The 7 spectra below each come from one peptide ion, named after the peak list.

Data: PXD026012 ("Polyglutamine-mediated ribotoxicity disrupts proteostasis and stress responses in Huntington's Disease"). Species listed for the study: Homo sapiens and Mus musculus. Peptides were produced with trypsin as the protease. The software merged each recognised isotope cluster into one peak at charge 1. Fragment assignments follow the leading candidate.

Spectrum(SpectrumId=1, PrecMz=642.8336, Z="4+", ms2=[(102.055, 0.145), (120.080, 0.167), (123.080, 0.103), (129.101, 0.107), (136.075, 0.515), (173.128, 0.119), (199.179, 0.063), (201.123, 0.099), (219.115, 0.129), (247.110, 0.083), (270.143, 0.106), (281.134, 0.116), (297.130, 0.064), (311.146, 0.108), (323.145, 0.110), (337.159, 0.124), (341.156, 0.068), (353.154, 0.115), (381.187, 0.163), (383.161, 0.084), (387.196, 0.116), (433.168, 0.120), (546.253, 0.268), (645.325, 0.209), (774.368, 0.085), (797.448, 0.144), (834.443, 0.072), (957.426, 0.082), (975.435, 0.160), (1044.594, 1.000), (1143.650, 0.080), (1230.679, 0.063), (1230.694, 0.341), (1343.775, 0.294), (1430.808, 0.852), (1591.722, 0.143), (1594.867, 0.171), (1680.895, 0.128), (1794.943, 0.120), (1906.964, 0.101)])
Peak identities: 834.443 y6 | 1044.594 y8 | 1143.650 y9 | 1230.694 y10 | 1343.775 y11 | 1430.808 y12 | 797.448 y13++ | 1680.895 y14 | 1794.943 y15 | 247.110 b2 | 433.168 b4 | 546.253 b5 | 645.325 b6 | 774.368 b7 | 975.435 b9 | 129.101 y1-H2O | 1906.964 y16-NH3 | 957.426 b9-H2O | 219.115 a2 | 173.128 int(SI-CO) | 201.123 int(SI) | 102.055 Imm-E | 120.080 Imm-F | 136.075 Imm-Y
Putative peptide: M[+15.9949]VADLVENSYSISVPIFKQFHK
ID confidence: confident, 99%
Could also be: none close
Formula: C118H182N28O34S
Bonds covered: 13 of 21
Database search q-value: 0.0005
Order not fixed by the main ion series: M1-V2, A3-D4, P15-I16, F17-K22

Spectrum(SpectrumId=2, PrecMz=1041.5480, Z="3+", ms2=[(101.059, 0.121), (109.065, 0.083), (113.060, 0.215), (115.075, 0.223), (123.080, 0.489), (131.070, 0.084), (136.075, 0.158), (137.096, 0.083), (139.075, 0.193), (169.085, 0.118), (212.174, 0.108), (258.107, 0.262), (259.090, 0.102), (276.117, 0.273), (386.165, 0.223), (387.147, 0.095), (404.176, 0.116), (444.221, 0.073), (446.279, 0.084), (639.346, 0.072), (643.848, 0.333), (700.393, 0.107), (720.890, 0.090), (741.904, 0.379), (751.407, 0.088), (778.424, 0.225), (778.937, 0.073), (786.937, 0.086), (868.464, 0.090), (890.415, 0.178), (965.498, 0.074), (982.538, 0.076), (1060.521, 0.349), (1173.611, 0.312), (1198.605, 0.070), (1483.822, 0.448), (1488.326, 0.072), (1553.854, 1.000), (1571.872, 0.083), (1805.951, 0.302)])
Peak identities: 276.117 y2 | 404.176 y3 | 890.415 y8 | 1060.521 y10 | 1173.611 b10 | 643.848 b11++ | 700.393 b12++ | 1571.872 b14 | 1805.951 b16 | 258.107 y2-H2O | 259.090 y2-NH3 | 386.165 y3-H2O | 387.147 y3-NH3 | 741.904 b13-H2O++ | 1553.854 b14-H2O | 136.075 Imm-Y
Putative peptide: MTLETKQIVEILTAYASAVGIGTTQVQQE
ID confidence: probable, 90%
Could also be: none close
Formula: C136H228N34O47S
Bonds covered: 9 of 28
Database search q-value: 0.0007
Protein: MICOS complex subunit Mic60 (Immt, Q8CAQ8)
Species: Mus musculus
Order not fixed by the main ion series: M1-E10, T13-A14, Y15-A16, S17-V19, G20-I21, G22-V26, Q28-E29

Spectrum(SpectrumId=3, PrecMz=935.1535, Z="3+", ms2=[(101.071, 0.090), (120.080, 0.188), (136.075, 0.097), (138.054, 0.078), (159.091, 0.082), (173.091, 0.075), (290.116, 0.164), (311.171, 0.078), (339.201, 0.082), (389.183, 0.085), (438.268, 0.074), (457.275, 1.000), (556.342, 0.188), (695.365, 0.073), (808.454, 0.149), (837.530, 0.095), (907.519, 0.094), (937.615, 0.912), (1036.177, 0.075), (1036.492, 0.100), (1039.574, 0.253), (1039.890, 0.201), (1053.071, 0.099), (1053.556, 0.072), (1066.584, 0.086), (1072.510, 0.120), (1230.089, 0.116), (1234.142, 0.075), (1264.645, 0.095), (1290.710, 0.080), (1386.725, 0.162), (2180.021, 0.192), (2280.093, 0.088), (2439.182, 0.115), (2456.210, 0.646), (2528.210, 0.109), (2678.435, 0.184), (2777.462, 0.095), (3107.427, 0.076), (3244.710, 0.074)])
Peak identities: 457.275 y4 | 556.342 y5 | 1066.584 y10 | 695.365 b6 | 808.454 b7 | 907.519 b8 | 101.071 a1 | 311.171 int(VPN) | 438.268 int(NPLI) | 159.091 Imm-W
Putative peptide: QLENPLIVQLC[+57.0215]DQWDNPALVPNVK
ID confidence: probable, 90%
Could also be: none close
Formula: C125H199N33O38S
Bonds covered: 6 of 23
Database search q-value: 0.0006
Protein: Structural maintenance of chromosomes flexible hinge domain-containing protein 1 (Smchd1, Q6P5D8)
Species: Mus musculus
Order not fixed by the main ion series: Q1-L6, Q9-W14, D15-L19, P21-K24

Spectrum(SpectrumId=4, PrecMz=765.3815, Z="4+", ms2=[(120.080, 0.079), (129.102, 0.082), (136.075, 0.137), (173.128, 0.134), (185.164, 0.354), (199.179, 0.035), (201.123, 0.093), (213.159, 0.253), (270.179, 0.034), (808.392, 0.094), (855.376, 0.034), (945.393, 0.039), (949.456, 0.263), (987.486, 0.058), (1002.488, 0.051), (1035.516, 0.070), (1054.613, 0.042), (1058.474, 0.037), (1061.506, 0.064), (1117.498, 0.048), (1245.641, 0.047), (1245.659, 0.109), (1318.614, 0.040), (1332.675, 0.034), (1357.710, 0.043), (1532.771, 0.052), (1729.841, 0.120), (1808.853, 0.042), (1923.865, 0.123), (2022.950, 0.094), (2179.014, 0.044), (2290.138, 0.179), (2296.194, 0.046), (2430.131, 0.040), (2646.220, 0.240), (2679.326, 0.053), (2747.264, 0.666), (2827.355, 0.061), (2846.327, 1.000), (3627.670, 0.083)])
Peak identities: 945.393 y7 | 1058.474 y8 | 1318.614 y10 | 1729.841 y14 | 2430.131 y21 | 2646.220 y23 | 2747.264 y24 | 2846.327 y25 | 949.456 y25+++ | 213.159 b2 | 808.392 y13-NH3++ | 185.164 a2 | 173.128 int(VT-CO) | 201.123 int(VT) | 120.080 Imm-F
Putative peptide: VIVTSESGVRADDPNSIFLIDHAWTC[+57.0215]R
ID confidence: probable, 90%
Could also be: none close
Formula: C133H208N38O43S
Bonds covered: 8 of 26
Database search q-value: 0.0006
Protein: Tubulin--tyrosine ligase-like protein 12 (Ttll12, Q3UDE2)
Species: Mus musculus
Order not fixed by the main ion series: V1-I2, S5-E6, S7-D13, P14-I17, F18-L19, D21-R27

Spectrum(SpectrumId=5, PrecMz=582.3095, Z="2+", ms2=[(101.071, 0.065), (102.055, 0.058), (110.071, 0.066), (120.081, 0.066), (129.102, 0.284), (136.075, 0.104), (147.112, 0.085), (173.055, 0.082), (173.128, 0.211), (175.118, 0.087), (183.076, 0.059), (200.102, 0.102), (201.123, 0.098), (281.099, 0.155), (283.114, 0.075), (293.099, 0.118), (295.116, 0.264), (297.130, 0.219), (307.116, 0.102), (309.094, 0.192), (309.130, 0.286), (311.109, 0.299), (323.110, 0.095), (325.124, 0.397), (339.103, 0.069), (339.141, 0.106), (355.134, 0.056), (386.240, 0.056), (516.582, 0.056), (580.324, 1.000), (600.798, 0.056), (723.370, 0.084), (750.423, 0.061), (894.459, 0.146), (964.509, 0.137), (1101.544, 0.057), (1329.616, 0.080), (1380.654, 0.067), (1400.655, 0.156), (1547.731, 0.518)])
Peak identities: 147.112 y1 | 723.370 y7 | 964.509 y10 | 200.102 b2 | 129.102 y1-H2O | 183.076 b2-NH3 | 101.071 Imm-Q
Putative peptide: AQGAIAM[+15.9949]ASISK
ID confidence: probable, 90%
Could also be: none close
Formula: C48H86N14O17S
Bonds covered: 3 of 11
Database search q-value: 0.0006
Protein: Proteasome adapter and scaffold protein ECM29 (Ecpas, Q6PDI5)
Species: Mus musculus
Order not fixed by the main ion series: A1-Q2, G3-I5, A6-S11

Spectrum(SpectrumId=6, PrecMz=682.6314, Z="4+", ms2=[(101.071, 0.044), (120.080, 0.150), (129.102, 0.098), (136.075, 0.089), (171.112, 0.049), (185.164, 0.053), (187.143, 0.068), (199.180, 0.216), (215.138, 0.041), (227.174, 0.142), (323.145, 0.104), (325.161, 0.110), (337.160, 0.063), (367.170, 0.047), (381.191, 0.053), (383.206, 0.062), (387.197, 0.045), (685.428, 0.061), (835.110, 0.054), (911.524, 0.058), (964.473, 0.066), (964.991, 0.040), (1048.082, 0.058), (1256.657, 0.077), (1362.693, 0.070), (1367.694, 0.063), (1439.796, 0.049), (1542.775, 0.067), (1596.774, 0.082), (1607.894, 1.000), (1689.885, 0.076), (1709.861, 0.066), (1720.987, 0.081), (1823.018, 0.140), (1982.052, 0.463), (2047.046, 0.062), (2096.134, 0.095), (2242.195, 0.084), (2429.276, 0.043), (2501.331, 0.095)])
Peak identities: 1439.796 y13 | 1607.894 y15 | 1720.987 y16 | 911.524 y17++ | 1982.052 y18 | 1048.082 y19++ | 2242.195 y20 | 2501.331 y23 | 227.174 b2 | 2096.134 b20 | 129.102 y1-H2O | 199.180 a2 | 171.112 int(IG) | 187.143 int(TL-CO) | 215.138 int(TL) | 101.071 Imm-Q | 120.080 Imm-F
Putative peptide: ILATSFIC[+57.0215]TLPAGHRIGTVSPLFQK
ID confidence: probable, 90%
Could also be: none close
Formula: C125H203N33O33S
Bonds covered: 9 of 24
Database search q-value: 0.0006
Protein: Methionine--tRNA ligase, cytoplasmic (Mars1, Q68FL6)
Species: Mus musculus
Order not fixed by the main ion series: A3-S5, P11-A12, G13-S20, P21-K25

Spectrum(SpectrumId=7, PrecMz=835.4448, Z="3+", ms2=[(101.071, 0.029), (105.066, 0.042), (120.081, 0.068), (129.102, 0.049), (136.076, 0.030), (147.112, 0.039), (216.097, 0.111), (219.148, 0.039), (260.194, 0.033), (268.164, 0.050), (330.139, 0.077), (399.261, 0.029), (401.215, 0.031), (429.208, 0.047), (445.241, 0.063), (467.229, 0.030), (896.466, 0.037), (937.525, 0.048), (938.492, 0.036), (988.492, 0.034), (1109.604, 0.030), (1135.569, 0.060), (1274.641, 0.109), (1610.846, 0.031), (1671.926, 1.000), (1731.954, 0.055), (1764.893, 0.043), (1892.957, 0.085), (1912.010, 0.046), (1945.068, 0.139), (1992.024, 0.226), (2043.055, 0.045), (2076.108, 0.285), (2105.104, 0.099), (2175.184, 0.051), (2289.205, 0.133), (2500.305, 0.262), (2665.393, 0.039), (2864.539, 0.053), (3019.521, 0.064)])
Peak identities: 147.112 y1 | 1731.954 y17 | 937.525 y19++ | 1945.068 y20 | 2076.108 y21 | 2175.184 y22 | 2289.205 y23 | 216.097 b2 | 330.139 b3 | 429.208 b4 | 129.102 y1-H2O | 401.215 a4 | 101.071 Imm-Q | 120.081 Imm-F
Putative peptide: SQNVMAAASIANIVKSSFGPVGLDK
ID confidence: probable, 90%
Could also be: none close
Formula: C109H182N30O35S
Bonds covered: 7 of 24
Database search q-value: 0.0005
Protein: T-complex protein 1 subunit alpha (Tcp1, P11983)
Species: Mus musculus
Order not fixed by the main ion series: S1-Q2, S9-D24